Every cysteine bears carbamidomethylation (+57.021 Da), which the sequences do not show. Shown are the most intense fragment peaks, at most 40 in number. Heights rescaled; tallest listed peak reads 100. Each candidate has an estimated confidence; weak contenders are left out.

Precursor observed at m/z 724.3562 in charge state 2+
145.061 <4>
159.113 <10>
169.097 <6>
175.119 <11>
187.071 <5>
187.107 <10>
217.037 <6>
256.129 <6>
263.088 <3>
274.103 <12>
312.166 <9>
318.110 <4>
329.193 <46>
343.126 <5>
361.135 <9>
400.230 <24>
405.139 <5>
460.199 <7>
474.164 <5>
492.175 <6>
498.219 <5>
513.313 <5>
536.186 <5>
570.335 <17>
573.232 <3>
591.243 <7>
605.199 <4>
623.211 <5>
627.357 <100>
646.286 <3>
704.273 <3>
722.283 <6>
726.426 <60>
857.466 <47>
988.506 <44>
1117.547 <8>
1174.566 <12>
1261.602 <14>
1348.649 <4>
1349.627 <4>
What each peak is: {"y1": 175.12, "y3": 329.19, "y4": 400.23, "y5": 513.31, "y6": 570.34, "y7": 627.36, "y8": 726.43, "y9": 857.47, "y10": 988.51, "y11": 1117.55, "y12": 1174.57, "y13": 1261.60, "b2": 187.11, "b5": 460.20, "b6": 591.24, "b7": 722.28, "y3-NH3": 312.17, "b2-H2O": 169.10, "b3-H2O": 256.13, "b6-H2O": 573.23, "b7-H2O": 704.27, "a2": 159.11, "int. SG": 145.06, "int. GE": 187.07, "int. MM": 263.09, "int. SGE": 274.10, "int. GEM": 318.11, "int. SSGE": 361.14}
Match: VSSGEMMVGGLAPGR [0.99]
Modified residues: none; Formula: C59H102N18O20S2; Matched intensity: 90%; Bond coverage: 12 of 14; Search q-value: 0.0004; Measured neutral mass: 1446.698 Da; Cleavage: one end was not made by the enzyme; Residues the ladder does not order: V1-S2, P13-G14

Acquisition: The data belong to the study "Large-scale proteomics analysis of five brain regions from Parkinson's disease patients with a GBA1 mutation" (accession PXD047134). This sample is of Homo sapiens origin. The sample: material: brain tissue; clinical group: idiopathic Parkinson's disease. The proteins underwent trypsin digestion. How were the spectra acquired? On Q Exactive HF, using HCD.